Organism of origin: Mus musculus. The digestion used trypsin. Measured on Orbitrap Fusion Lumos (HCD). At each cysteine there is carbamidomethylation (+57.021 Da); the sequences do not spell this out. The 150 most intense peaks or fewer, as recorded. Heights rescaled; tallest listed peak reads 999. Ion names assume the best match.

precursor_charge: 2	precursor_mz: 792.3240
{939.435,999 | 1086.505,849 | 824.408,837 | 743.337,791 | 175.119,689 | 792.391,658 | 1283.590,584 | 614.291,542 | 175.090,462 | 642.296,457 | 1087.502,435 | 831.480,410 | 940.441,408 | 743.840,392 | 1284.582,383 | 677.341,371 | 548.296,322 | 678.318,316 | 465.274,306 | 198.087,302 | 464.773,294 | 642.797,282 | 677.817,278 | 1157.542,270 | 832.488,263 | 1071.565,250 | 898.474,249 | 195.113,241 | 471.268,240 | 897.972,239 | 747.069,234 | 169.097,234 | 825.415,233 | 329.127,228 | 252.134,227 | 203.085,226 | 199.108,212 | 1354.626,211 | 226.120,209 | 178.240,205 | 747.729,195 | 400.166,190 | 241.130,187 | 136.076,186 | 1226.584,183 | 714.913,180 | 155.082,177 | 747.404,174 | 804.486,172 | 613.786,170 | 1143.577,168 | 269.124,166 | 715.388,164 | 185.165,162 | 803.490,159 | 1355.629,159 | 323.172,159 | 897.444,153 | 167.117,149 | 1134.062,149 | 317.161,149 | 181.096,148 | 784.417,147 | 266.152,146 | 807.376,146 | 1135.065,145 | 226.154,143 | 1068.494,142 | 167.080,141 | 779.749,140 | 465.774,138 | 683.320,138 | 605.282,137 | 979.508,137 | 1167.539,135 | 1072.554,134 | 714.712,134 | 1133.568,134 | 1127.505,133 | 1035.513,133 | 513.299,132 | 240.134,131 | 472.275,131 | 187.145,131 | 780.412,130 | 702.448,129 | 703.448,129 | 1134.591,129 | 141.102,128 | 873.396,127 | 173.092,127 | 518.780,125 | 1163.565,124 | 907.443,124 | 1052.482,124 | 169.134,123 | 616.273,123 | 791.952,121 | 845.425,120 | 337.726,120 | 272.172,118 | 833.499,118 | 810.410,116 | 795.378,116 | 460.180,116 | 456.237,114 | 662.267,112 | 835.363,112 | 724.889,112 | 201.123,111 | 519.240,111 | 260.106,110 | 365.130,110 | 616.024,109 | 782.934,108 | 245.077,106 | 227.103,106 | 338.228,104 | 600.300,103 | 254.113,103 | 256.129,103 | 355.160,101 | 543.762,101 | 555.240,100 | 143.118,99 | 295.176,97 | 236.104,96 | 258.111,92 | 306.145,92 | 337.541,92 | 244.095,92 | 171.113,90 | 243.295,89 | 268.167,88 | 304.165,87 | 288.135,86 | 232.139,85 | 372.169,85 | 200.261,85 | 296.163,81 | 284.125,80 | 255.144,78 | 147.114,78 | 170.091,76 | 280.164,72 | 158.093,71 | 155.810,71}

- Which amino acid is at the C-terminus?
  Arginine, R.

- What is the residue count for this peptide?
  The peptide has 13 residues.

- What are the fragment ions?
  y_1+ at 175.119; y_4+ at 548.296; y_5+ at 677.341; y_6+ at 824.408; y_7+ at 939.435; y_8+ at 1086.505; y_9+ at 1157.542; b_2+ at 203.085; b_3+ at 260.106; y_1-NH3+ at 158.093; y_6-NH3+ at 807.376; y_8-H2O+ at 1068.494; y_10-H3PO4++ at 613.786; y_11-H3PO4+ at 1283.590; y_11-H3PO4++ at 642.296; y_12-H3PO4+ at 1354.626; y_12-H3PO4++ at 677.817; b_4-H3PO4+ at 329.127; b_5-H3PO4+ at 400.166; b_7-H3PO4+ at 662.267; a_2+ at 175.090; precursor-H3PO4++ at 743.337; y_11-H3PO4++ isotope at 642.797; y_12-H3PO4++ isotope at 678.318; precursor-H3PO4++ isotope at 743.840; y_6+ isotope at 825.415; y_7+ isotope at 940.441; y_8+ isotope at 1087.502; y_12-H3PO4+ isotope at 1355.629

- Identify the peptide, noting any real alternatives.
  MAGS(+79.97)AFDFENMKR [99%]

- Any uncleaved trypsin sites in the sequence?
  Missed after K12; count 1.